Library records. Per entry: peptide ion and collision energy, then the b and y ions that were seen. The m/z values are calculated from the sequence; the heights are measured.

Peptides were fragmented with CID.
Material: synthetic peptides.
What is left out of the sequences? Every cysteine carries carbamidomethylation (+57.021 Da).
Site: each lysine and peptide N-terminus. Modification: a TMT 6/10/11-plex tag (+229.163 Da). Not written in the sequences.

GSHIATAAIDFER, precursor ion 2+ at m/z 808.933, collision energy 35
287.192 : 8 = b_1
374.224 : 12 = b_2
434.248 : 12 = b_7^2+
451.230 : 92 = y_3
469.766 : 20 = b_8^2+
511.283 : 60 = b_3
526.309 : 8 = b_9^2+
566.257 : 12 = y_4
583.822 : 12 = b_10^2+
622.325 : 4 = y_11^2+
624.367 : 48 = b_4
657.356 : 4 = b_11^2+
665.841 : 4 = y_12^2+
679.341 : 12 = y_5
695.404 : 32 = b_5
721.878 : 24 = b_12^2+
750.378 : 20 = y_6
796.451 : 8 = b_6
821.415 : 12 = y_7
867.489 : 20 = b_7
922.463 : 32 = y_8
938.526 : 28 = b_8
993.500 : 88 = y_9
1051.610 : 20 = b_9
1106.584 : 36 = y_10
1166.637 : 100 = b_10
1243.643 : 16 = y_11
1313.705 : 4 = b_11
1330.675 : 8 = y_12
1442.748 : 28 = b_12

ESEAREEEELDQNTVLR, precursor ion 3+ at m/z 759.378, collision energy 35
288.203 : 1 = y_2
359.213 : 4 = b_1
387.271 : 2 = y_3
401.716 : 5 = b_5^2+
446.245 : 4 = b_2
466.238 : 4 = b_6^2+
488.319 : 3 = y_4
530.759 : 16 = b_7^2+
575.287 : 33 = b_3
595.280 : 13 = b_8^2+
602.362 : 4 = y_5
646.325 : 6 = b_4
659.802 : 24 = b_9^2+
716.344 : 7 = b_10^2+
730.421 : 44 = y_6
737.855 : 8 = y_12^2+
773.857 : 100 = b_11^2+
837.886 : 5 = b_12^2+
845.448 : 9 = y_7
851.424 : 40 = y_14^2+
894.908 : 10 = b_13^2+
915.945 : 2 = y_15^2+
931.468 : 2 = b_6
945.432 : 5 = b_14^2+
958.532 : 10 = y_8
959.461 : 15 = y_16^2+
994.966 : 10 = b_15^2+
1051.508 : 15 = b_16^2+
1060.511 : 24 = b_7
1087.574 : 8 = y_9
1189.553 : 1 = b_8
1216.617 : 6 = y_10
1318.596 : 1 = b_9
1345.659 : 2 = y_11
1474.702 : 2 = y_12

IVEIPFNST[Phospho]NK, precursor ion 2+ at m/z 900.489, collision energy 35
343.254 : 16 = b_1
376.276 : 15 = y_1
442.323 : 14 = b_2
490.319 : 33 = y_2
558.768 : 3 = y_7^2+
571.365 : 67 = b_3
615.310 : 1 = y_8^2+
671.333 : 3 = y_3
684.449 : 100 = b_4
729.366 : 2 = y_10^2+
758.365 : 3 = y_4
781.502 : 3 = b_5
872.408 : 50 = y_5
928.570 : 5 = b_6
1019.476 : 22 = y_6
1042.613 : 8 = b_7
1116.529 : 50 = y_7
1129.646 : 3 = b_8
1229.613 : 9 = y_8
1310.660 : 1 = b_9
1358.656 : 2 = y_9
1424.702 : 4 = b_10
1457.724 : 10 = y_10